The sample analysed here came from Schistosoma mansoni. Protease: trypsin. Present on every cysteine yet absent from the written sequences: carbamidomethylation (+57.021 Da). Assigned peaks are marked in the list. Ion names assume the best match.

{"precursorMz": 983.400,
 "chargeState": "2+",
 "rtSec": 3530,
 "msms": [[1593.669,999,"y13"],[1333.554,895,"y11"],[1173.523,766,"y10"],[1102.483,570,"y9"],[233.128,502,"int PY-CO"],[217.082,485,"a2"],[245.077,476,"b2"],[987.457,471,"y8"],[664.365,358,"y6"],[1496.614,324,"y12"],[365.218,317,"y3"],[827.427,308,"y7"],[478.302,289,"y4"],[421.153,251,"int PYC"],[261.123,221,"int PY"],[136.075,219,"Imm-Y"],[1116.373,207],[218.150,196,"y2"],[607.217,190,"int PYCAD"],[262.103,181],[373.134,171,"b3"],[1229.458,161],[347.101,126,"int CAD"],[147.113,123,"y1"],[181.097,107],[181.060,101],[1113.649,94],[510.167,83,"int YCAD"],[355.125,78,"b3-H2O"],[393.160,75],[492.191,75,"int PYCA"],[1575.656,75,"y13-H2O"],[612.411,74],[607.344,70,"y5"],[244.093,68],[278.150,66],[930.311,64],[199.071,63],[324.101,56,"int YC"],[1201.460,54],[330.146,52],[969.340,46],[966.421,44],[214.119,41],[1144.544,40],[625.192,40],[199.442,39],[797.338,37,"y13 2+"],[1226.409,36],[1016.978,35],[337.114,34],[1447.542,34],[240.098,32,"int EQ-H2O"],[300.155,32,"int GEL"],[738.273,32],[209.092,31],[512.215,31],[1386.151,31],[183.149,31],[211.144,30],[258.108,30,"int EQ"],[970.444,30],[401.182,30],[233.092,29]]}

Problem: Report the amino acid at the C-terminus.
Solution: Lysine, K.

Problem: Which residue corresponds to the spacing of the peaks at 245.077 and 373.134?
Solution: Gap: 128.057 | Match: glutamine (Q) | Residue mass: 128.059

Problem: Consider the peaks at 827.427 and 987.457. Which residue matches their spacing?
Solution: The match is cysteine (C) with carbamidomethylation: gap 160.030, residue mass 160.031.

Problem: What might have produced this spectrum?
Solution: DEQPYCADCYGELFAK - 0.99

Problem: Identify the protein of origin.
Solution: LIMPETin (B1AAM6), residues 483 to 498; number of other genes with the same peptide: 1.

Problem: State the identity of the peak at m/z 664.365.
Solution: m/z 664.365 is assigned as y6, that is, the last 6 residues (GELFAK), charge 1+.